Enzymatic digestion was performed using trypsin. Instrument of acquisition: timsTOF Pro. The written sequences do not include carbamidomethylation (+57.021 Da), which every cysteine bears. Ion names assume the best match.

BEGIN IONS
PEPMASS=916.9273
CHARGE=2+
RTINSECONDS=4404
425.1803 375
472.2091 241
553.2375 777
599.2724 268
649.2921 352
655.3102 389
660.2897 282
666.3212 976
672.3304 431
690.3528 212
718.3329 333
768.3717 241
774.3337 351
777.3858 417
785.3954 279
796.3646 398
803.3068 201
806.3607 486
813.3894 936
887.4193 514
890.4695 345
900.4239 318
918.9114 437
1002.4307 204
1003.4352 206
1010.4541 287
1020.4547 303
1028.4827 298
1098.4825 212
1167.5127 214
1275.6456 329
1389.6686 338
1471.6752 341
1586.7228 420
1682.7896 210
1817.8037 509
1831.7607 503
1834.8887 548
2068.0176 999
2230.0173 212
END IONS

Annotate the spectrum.
y6: 718.3329
y9 +SQS: 1020.4547
y10 +F: 1167.5127
b3 +YFN: 425.1803
b4 +Q: 553.2375
b5 +L: 666.3212
b6 +F: 813.3894
b7 +S: 900.4239
b8 +Q: 1028.4827
b13: 1586.7228
y5-H2O: 599.2724
y9-NH3: 1003.4352
b5-NH3: 649.2921
b6-NH3: 796.3646
b9-NH3: 1098.4825
a6: 785.3954

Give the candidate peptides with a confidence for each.
YFNQLFSQSTQQNID, confident

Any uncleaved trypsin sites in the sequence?
No.

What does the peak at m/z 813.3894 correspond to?
The ion at m/z 813.3894 is b6, corresponding to the first 6 residues (YFNQLF), charge 1+.